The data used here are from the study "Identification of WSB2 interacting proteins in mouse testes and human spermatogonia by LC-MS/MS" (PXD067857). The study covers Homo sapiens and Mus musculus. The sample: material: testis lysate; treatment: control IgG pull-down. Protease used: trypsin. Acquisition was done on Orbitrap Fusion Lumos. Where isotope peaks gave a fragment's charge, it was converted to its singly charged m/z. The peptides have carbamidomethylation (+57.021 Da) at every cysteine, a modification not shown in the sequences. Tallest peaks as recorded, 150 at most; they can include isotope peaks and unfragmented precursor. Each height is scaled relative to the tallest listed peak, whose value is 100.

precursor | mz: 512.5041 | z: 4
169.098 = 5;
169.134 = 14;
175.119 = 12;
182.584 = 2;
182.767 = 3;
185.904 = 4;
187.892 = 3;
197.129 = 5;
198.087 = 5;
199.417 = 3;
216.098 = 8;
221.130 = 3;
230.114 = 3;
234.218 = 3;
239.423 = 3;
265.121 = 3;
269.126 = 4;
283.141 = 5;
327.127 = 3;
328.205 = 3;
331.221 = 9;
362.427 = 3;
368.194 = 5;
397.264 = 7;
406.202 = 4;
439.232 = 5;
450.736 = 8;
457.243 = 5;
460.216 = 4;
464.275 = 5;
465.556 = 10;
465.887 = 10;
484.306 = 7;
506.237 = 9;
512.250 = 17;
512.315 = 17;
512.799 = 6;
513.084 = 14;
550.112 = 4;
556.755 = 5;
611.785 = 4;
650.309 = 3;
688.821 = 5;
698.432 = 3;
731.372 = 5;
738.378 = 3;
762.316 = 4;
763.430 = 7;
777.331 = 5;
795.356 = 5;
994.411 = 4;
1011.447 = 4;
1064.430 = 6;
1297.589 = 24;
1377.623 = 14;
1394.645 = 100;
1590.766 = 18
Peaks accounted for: 175.119: y(1) +R | 331.221: y(2) +R | 1011.447: y(8) | 506.237: y(8)^2+ | 556.755: y(9)^2+ +T | 1297.589: y(11) +GQ | 1394.645: y(12) +P | 465.556: y(12)^3+ | 1590.766: y(14) +PV | 457.243: b(5) | 611.785: y(10)-H2O^2+ | 1377.623: y(12)-NH3 | 688.821: y(12)-H2O^2+ | 368.194: b(4)-H2O | 439.232: b(5)-H2O | 169.098: internal AP | 169.134: internal PV-CO | 197.129: internal PV | 198.087: internal NT-H2O | 216.098: internal NT | 230.114: internal QT | 283.141: internal PGQ | 465.887: y(12)^3+ iso1
Putative peptide: AVNTAPVPGQTPHDESDRR [highly likely, 90%]
PTMs: none; Monoisotopic mass: 2045.9879 Da; Intensity explained: 61%; Cleavages seen: 7 of 18; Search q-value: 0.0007; Measured neutral mass: 2045.987 Da